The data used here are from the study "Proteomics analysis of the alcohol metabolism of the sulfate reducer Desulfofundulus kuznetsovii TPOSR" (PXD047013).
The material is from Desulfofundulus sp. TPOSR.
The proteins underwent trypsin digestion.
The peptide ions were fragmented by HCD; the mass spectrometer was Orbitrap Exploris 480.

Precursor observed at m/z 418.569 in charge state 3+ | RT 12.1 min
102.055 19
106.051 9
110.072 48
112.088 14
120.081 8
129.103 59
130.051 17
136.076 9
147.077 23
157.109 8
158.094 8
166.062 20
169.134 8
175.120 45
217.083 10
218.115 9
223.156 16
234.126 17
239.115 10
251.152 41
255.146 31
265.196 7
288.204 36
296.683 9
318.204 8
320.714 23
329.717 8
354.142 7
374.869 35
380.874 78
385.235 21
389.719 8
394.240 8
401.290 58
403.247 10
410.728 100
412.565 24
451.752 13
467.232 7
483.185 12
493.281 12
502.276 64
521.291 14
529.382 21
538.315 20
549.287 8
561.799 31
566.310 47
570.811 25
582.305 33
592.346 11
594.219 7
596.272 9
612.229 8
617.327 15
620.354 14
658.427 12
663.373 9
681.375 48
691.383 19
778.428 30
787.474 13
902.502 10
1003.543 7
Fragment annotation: 102.055 [imm(E)] | 110.072 [imm(H)] | 112.088 [imm(R-NH3)] | 157.109 [y1-H2O] | 158.094 [y1-NH3] | 175.120 [y1] | 217.083 [internal TD] | 223.156 [a2] | 239.115 [internal HT] | 251.152 [b2] | 265.196 [y4 2+] | 288.204 [y2] | 320.714 [y5-H2O 2+] | 329.717 [y5 2+] | 354.142 [internal HTD] | 380.874 [y9 3+] | 385.235 [y6-H2O 2+] | 394.240 [y6 2+] | 401.290 [y3] | 412.565 [p-H2O 3+] | 451.752 [y7 2+] | 467.232 [b4] | 483.185 [internal HTDE] | 502.276 [y8 2+] | 529.382 [y4] | 561.799 [y9-H2O 2+] | 570.811 [y9 2+] | 596.272 [b5] | 658.427 [y5] | 787.474 [y6] | 902.502 [y7] | 1003.543 [y8]
Suggested sequence: LHTDEEKILR
Estimated probability: 99%
Monoisotopic mass: 1252.6776 Da
Intensity explained: 51%
Bonds covered: 9 of 9
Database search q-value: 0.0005
Source protein: DNA-directed RNA polymerase subunit alpha (rpoA, A0A1M6GAI9)
Location: 89-98
Order not fixed by the main ion series: none